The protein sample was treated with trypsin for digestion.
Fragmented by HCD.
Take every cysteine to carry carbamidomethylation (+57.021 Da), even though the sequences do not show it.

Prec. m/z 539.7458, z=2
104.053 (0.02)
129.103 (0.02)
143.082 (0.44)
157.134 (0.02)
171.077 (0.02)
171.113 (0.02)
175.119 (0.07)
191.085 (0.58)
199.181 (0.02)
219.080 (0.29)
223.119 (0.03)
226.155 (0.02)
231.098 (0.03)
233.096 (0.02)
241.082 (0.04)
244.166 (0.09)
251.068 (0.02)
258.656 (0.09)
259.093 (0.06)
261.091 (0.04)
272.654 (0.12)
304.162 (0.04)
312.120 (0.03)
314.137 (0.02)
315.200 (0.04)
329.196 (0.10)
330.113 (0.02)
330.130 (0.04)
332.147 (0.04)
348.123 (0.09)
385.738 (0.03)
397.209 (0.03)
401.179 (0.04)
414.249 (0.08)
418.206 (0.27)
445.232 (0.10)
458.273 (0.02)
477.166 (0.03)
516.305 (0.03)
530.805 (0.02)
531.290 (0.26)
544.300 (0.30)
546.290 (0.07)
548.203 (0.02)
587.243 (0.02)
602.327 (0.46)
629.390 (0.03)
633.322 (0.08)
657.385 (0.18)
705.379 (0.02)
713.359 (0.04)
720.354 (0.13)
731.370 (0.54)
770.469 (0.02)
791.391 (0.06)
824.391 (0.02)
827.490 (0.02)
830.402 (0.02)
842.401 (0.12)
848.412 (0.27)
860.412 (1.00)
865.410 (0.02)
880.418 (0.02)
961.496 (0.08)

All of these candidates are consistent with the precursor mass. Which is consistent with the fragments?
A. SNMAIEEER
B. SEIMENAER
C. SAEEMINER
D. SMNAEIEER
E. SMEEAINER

E, sequence SMEEAINER.

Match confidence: confident
Marked peaks:
  104.053 immonium M
  175.119 y1
  191.085 a2
  219.080 b2
  231.098 int. EE-CO
  233.096 int. ME-CO
  241.082 int. EE-H2O
  259.093 int. EE
  261.091 int. ME
  304.162 y2
  312.120 int. EEA-H2O
  330.113 b3-H2O
  330.130 int. EEA
  348.123 b3
  401.179 y3-NH3
  418.206 y3
  477.166 b4
  531.290 y4
  548.203 b5
  602.327 y5
  713.359 y6-H2O
  731.370 y6
  842.401 y7-H2O
  860.412 y7